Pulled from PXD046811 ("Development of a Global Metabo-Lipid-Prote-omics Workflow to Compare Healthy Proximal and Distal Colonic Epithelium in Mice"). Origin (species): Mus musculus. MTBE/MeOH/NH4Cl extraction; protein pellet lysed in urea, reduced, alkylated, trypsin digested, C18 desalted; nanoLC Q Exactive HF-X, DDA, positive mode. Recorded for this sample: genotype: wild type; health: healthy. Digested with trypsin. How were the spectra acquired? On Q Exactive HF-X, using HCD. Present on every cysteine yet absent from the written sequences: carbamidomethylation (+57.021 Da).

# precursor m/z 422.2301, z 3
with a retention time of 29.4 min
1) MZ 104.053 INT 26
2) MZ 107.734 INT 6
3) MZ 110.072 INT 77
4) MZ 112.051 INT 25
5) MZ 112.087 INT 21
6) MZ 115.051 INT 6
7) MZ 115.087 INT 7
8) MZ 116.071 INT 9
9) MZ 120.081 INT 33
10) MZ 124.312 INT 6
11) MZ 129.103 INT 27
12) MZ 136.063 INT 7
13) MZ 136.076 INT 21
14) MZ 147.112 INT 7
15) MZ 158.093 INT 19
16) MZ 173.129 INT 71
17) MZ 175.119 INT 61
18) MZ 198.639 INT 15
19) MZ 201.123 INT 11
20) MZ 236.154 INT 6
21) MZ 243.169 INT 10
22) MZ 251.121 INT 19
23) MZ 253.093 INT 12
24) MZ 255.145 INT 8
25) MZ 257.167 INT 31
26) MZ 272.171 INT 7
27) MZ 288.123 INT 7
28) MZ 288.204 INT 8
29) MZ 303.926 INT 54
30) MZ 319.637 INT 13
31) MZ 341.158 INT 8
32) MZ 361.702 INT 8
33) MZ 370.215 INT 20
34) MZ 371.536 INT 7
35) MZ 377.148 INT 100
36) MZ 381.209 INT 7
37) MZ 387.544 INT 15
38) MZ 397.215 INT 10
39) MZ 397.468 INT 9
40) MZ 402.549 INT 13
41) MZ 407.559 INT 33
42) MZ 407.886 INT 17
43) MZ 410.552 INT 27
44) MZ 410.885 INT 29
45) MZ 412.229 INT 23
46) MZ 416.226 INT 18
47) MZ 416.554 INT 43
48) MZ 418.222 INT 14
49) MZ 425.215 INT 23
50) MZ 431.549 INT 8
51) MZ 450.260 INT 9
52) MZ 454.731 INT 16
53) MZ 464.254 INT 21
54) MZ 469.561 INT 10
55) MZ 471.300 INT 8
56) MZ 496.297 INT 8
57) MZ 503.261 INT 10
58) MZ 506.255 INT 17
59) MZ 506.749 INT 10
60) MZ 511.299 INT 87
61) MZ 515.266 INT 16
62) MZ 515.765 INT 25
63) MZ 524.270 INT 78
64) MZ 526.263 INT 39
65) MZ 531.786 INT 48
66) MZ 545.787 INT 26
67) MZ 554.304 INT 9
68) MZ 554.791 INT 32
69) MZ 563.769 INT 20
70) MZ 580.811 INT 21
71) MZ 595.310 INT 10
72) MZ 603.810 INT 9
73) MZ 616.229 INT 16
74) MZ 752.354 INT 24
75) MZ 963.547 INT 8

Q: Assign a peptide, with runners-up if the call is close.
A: SLRRPETSYR [secure]

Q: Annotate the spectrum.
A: 112.087 = imm R-NH3, 136.076 = imm Y, 158.093 = y1-NH3, 173.129 = a2, 175.119 = y1, 201.123 = b2, 257.167 = b4++, 361.702 = b6-NH3++, 370.215 = b6++, 412.229 = b7-NH3++, 416.226 = parent-H2O+++, 416.554 = parent-NH3+++, 425.215 = y3, 454.731 = y7++, 464.254 = b8++, 496.297 = b4-NH3, 524.270 = y8-NH3++, 526.263 = y4, 545.787 = b9++, 580.811 = y9-NH3++, 752.354 = y6

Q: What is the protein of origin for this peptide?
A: Tenascin (Tnc, Q80YX1), residues 760 to 769.

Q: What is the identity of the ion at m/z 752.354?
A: The peak at m/z 752.354 is the ion y6, which here means the last 6 residues (PETSYR), charge 1+.

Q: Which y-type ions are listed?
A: y1, y3, y4, y6 and y7.